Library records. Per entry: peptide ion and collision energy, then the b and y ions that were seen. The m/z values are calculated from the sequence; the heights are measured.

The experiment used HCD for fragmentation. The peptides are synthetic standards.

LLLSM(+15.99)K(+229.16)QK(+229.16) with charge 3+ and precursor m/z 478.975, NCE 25
227.175 39% "b2"
340.259 5% "b3"
376.276 17% "y1"
427.292 1% "b4"
431.300 15% "y3 2+"
466.296 4% "b6 2+"
504.334 12% "y2"
504.817 20% "y4 2+"
530.325 2% "b7 2+"
548.333 85% "y5 2+"
574.327 2% "b5"
604.875 100% "y6 2+"
661.418 9% "y7 2+"

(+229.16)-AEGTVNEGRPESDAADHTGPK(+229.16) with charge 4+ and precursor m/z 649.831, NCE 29
384.732 20% "y5 2+"
473.328 40% "y2"
513.282 20% "y8 2+"
530.350 70% "y3"
556.283 10% "y14 3+"
631.398 50% "y4"
655.975 50% "b17 3+"
689.657 70% "b18 3+"
708.665 20% "b19 3+"
786.379 50% "b13 2+"
914.929 100% "b16 2+"

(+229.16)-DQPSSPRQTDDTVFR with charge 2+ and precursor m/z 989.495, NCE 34
175.119 58% "y1"
322.187 11% "y2"
345.197 51% "b1"
421.256 6% "y3"
473.256 35% "b2"
499.267 2% "b7 2+"
522.303 100% "y4"
570.308 4% "b3"
617.812 6% "y10 2+"
637.330 63% "y5"
657.341 11% "b4"
661.328 3% "y11 2+"
671.333 12% "b10 2+"
704.844 2% "y12 2+"
728.847 24% "b11 2+"
744.373 23% "b5"
752.357 5% "y6"
753.371 19% "y13 2+"
779.371 9% "b12 2+"
817.400 99% "y14 2+"
828.905 6% "b13 2+"
841.425 1% "b6"
853.405 8% "y7"
902.439 10% "b14 2+"
981.464 52% "y8"
1226.633 2% "b9"
1234.617 2% "y10"
1341.660 24% "b10"
1456.687 24% "b11"
1505.734 1% "y13"
1557.734 2% "b12"
1656.803 1% "b13"
1803.871 7% "b14"

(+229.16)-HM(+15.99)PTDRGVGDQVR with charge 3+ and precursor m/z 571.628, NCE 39
175.119 72% "y1"
184.118 2% "b1 2+"
257.636 7% "b2 2+"
274.187 5% "y2"
356.686 2% "b4 2+"
367.229 43% "b1"
402.246 100% "y3"
414.200 3% "b5 2+"
443.746 91% "y8 2+"
492.250 8% "b6 2+"
501.260 20% "y9 2+"
514.265 13% "b2"
517.273 6% "y4"
570.295 2% "b8 2+"
574.294 36% "y5"
598.806 3% "b9 2+"
600.310 39% "y11 2+"
656.319 37% "b10 2+"
673.363 8% "y6"
673.828 4% "y12 2+"
712.365 3% "b4"
720.349 16% "b11 2+"
730.384 38% "y7"
827.392 5% "b5"
886.485 2% "y8"